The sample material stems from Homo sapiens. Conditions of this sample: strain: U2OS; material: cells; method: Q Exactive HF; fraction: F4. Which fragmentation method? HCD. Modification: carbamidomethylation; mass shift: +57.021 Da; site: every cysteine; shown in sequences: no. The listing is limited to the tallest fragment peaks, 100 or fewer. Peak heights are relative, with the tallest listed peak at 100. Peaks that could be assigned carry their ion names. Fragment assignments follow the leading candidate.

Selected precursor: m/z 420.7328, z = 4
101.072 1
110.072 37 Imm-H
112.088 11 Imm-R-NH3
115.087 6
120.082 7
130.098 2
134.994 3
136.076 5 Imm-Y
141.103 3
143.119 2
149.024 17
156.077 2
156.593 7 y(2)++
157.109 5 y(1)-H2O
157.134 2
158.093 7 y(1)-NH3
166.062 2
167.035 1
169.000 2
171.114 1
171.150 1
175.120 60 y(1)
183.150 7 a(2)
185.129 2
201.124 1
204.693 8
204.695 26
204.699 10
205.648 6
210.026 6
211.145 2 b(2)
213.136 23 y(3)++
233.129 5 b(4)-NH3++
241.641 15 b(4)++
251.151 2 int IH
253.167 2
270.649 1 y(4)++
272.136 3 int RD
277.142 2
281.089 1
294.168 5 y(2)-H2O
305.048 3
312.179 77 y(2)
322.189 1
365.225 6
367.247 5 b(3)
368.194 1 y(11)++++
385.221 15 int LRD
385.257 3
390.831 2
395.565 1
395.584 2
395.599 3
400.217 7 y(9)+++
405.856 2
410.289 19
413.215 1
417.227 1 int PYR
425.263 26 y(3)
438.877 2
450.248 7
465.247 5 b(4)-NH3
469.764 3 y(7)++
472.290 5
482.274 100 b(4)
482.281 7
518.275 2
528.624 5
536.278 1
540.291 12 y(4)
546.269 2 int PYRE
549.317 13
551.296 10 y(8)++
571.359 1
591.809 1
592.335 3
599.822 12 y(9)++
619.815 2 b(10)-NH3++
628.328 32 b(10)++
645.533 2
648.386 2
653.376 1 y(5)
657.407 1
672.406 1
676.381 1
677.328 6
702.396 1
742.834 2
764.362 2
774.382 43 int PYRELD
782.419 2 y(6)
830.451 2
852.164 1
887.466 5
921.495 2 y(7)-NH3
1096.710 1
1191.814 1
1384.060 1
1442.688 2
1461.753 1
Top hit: PLRDPYRELDIHR 0.99
Molecular formula: C74H118N24O21; Explained intensity: 70%; Backbone bonds with an ion: 11 of 12; Observed mass: 1678.902 Da; Residues whose order the peaks leave open: P1-L2